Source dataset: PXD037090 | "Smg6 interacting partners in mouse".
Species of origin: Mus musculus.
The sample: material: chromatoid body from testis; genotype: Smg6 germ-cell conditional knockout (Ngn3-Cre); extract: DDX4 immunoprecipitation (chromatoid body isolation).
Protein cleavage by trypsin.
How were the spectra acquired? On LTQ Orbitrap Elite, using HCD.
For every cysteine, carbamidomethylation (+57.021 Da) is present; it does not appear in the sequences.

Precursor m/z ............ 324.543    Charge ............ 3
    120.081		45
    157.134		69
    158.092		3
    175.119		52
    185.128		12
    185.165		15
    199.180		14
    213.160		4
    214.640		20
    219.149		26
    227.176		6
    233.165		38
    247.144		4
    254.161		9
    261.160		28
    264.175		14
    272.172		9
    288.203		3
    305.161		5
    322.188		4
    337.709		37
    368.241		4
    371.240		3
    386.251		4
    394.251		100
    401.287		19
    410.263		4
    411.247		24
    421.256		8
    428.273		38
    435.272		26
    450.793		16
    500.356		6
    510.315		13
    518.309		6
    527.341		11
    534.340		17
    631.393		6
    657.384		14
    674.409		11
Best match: ALLFVPRR
P(correct): 0.99
Not ruled out: none in contention
Modifications: none
Molecular formula: C46H78N14O9
Share of listed intensity explained: 81%
Backbone bonds with an ion: 6 of 7
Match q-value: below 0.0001
Protein match: Heat shock protein HSP 90-alpha (Hsp90aa1, P07901)
Position in protein: 340-347
Protein's organism: Mus musculus
Measured neutral mass: 970.607 Da
Annotation: 394.251 = y6²⁺, 157.134 = a2, 175.119 = y1, 120.081 = immonium F, 233.165 = LF-CO internal, 428.273 = y3, 337.709 = y5²⁺, 261.160 = LF internal, 219.149 = FV-CO internal, 411.247 = y3-NH3, 214.640 = y3²⁺, 450.793 = y7²⁺, 264.175 = y4²⁺, 199.180 = LL-CO internal, 657.384 = y5-NH3, 510.315 = y4-NH3, 185.128 = b2, 527.341 = y4, 674.409 = y5, 254.161 = PR internal, 227.176 = LL internal, 247.144 = FV internal, 410.263 = y3-H2O, 158.092 = y1-NH3